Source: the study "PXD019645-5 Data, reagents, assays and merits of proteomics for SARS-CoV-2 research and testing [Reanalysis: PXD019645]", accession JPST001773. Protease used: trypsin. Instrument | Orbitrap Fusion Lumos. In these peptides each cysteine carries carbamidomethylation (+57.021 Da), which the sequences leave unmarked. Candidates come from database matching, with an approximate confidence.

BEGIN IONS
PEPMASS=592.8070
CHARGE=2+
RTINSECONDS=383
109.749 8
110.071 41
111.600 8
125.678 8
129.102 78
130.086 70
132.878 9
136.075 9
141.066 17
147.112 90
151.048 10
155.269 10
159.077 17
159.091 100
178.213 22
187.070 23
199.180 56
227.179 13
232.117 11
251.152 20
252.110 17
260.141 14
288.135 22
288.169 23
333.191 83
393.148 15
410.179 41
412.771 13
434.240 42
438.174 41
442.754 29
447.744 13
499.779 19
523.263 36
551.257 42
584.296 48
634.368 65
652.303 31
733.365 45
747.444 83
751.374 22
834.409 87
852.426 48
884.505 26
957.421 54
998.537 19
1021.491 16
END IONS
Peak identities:
110.07 → imm. H
129.10 → y1-H2O+
130.09 → y1-NH3+
147.11 → y1+
159.08 → a2+
159.09 → imm. W
187.07 → b2+
251.15 → internal HL
252.11 → internal NH
260.14 → internal TW-CO
288.14 → internal TW
333.19 → y2+
410.18 → a4+
434.24 → y3+
438.17 → b4+
442.75 → y7++
499.78 → y8++
523.26 → a5+
551.26 → b5+
584.30 → p-NH3++
634.37 → y5+
652.30 → b6+
733.37 → b7-H2O+
747.44 → y6+
751.37 → b7+
834.41 → b8-H2O+
852.43 → b8+
884.51 → y7+
998.54 → y8+
1021.49 → b9-NH3+
Proposed sequence: GENHLTVTWK - secure
Molecular formula: C53H81N15O16
Theoretical neutral mass: 1183.5986 Da
Error: +0.7 ppm
Observed mass: 1183.599 Da